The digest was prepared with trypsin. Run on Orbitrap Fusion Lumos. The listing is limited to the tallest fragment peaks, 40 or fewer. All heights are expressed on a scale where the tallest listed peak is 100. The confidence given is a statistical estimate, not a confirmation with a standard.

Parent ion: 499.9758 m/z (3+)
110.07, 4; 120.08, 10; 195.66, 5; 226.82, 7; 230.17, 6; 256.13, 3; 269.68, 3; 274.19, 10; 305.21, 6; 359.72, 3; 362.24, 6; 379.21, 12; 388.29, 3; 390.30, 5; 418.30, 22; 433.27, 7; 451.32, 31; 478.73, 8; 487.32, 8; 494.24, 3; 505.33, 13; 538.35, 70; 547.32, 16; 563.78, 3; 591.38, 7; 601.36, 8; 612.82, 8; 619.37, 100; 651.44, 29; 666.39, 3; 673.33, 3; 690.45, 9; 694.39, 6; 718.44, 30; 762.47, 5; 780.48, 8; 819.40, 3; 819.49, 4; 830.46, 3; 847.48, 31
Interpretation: (tmtpro)-ISNVELSK(tmtpro) (99%)
Modified residues: a TMTpro tag on the N-terminus and a TMTpro tag on K8; Precursor mass error: -0.2 ppm; Intensity explained: 75%; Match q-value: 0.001; Precursor neutral mass: 1496.906 Da
Interpreted peaks: 451.32 -> y(1), 538.35 -> y(2), 269.68 -> y(2)^2, 651.44 -> y(3), 780.48 -> y(4), 418.30 -> b(1), 505.33 -> b(2), 619.37 -> b(3), 718.44 -> b(4), 847.48 -> b(5), 762.47 -> y(4)-H2O, 487.32 -> b(2)-H2O, 601.36 -> b(3)-H2O, 830.46 -> b(5)-NH3, 390.30 -> a(1), 591.38 -> a(3), 690.45 -> a(4), 819.49 -> a(5), 305.21 -> cleaved tag